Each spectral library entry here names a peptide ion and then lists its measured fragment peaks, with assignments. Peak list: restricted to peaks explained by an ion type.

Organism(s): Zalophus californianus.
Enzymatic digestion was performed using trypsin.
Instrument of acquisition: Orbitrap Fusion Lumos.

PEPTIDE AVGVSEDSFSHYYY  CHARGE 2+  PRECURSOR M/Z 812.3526
110.0711 | 27% "imm. H"
120.0806 | 5% "imm. F"
129.1022 | 56% "int. VG-CO"
136.0756 | 35% "imm. Y"
143.1179 | 100% "a2"
157.0972 | 13% "int. VG"
171.1129 | 66% "b2"
182.0814 | 5% "y1"
189.0874 | 6% "int. SE-CO"
217.0829 | 7% "int. SE"
225.0988 | 17% "int. SH"
228.1349 | 86% "b3"
244.1300 | 8% "int. GVS"
273.1352 | 10% "int. HY-CO"
299.2088 | 27% "a4"
301.1307 | 21% "int. HY"
327.2044 | 6% "b4"
332.1121 | 8% "int. SED"
345.1449 | 7% "y2"
372.1685 | 6% "int. FSH"
388.1631 | 20% "int. SHY"
419.1464 | 4% "int. SEDS"
551.2278 | 5% "int. SHYY"
645.2712 | 15% "y4"
732.3014 | 9% "y5"
966.4094 | 7% "y7"
1081.4475 | 14% "y8"
1297.5082 | 18% "y10"
1453.6001 | 7% "y12"
1454.6047 | 7% "y12 13C"
Match confidence: confident, 99%

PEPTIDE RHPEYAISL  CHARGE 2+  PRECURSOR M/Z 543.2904
110.0717 | 8% "imm. H"
132.1025 | 24% "y1"
136.0763 | 14% "imm. Y"
199.1087 | 8% "int. PE-CO"
201.1245 | 19% "y2-H2O"
219.1352 | 59% "y2"
227.1040 | 8% "int. PE"
260.6366 | 12% "b4(2+)"
277.1425 | 6% "b2-NH3"
342.1688 | 39% "b5(2+)"
377.6873 | 29% "b6(2+)"
390.1686 | 5% "int. PEY"
461.2059 | 5% "int. PEYA"
520.2659 | 26% "b4"
655.3366 | 6% "a5"
683.3303 | 30% "b5"
726.3714 | 38% "a6"
737.3412 | 5% "b6-NH3"
754.3668 | 100% "b6"
839.4557 | 52% "a7"
867.4509 | 30% "b7"
926.4873 | 5% "a8"
936.4718 | 7% "b8-H2O"
954.4830 | 6% "b8"
Match confidence: confident, 99%

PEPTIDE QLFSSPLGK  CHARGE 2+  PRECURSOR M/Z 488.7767
101.0709 | 8% "a1"
120.0808 | 100% "imm. F"
129.1024 | 34% "y1-H2O"
130.0863 | 9% "y1-NH3"
147.1130 | 15% "y1"
157.0972 | 6% "int. SP-CO"
183.1490 | 9% "int. PL-CO"
185.0927 | 5% "int. SP"
186.1247 | 10% "y2-H2O"
187.1082 | 5% "y2-NH3"
204.1350 | 54% "y2"
211.1446 | 5% "int. PL"
214.1558 | 40% "a2"
224.1405 | 21% "b2-H2O"
225.1243 | 4% "b2-NH3"
242.1510 | 14% "b2"
317.2196 | 10% "y3"
371.2095 | 6% "b3-H2O"
372.1944 | 7% "b3-NH3"
396.2640 | 6% "y4-H2O"
414.2744 | 67% "y4"
479.7768 | 23% "parent-H2O(2+)"
483.2973 | 6% "y5-H2O"
501.3074 | 28% "y5"
545.2767 | 12% "b5-H2O"
588.3405 | 56% "y6"
735.4105 | 61% "y7"
848.4922 | 7% "y8"
Match confidence: confident, 99%